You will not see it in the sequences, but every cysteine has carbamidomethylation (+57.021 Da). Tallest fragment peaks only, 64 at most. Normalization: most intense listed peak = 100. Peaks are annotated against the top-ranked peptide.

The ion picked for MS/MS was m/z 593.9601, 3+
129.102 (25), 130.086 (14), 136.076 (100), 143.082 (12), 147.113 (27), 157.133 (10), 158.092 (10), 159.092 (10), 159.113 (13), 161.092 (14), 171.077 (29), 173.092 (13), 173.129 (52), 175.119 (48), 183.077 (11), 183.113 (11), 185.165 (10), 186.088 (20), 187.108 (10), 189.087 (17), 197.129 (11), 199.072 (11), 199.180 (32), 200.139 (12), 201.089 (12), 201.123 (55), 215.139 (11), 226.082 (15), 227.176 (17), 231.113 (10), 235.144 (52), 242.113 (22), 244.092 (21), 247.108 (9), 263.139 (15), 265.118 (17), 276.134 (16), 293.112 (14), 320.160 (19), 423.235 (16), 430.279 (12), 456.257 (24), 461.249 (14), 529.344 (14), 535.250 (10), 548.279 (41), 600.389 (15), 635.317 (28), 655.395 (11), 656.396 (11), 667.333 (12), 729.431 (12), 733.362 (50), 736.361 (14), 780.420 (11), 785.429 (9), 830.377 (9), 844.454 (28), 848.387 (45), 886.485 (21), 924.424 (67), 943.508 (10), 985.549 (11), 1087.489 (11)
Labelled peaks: 175.119 -> y1; 461.249 -> y4; 548.279 -> y5; 733.362 -> y7; 848.387 -> y8; 189.087 -> b2; 535.250 -> b6; 158.092 -> y1-NH3; 830.377 -> y8-H2O; 171.077 -> b2-H2O; 242.113 -> b3-H2O; 161.092 -> a2; 276.134 -> internal-AGF
Suggested sequence: STAAGFVANIDGQSTNAR, 0.90
Modified residues: none; Formula: C73H118N24O28; Monoisotopic mass: 1778.8547 Da; Precursor error: +2.1 ppm; Backbone bonds with an ion: 7 of 17; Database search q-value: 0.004; Taxon: Caenorhabditis elegans; Observed mass: 1778.858 Da; Termini: one end was not made by the enzyme; Order not fixed by the main ion series: S1-T2, A3-F6, V7-I10, G12-Q13, T15-A17

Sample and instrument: Species listed for the study: Caenorhabditis elegans and Homo sapiens. Proteins were cut into peptides with trypsin. Spectra were recorded on Q Exactive HF using HCD fragmentation.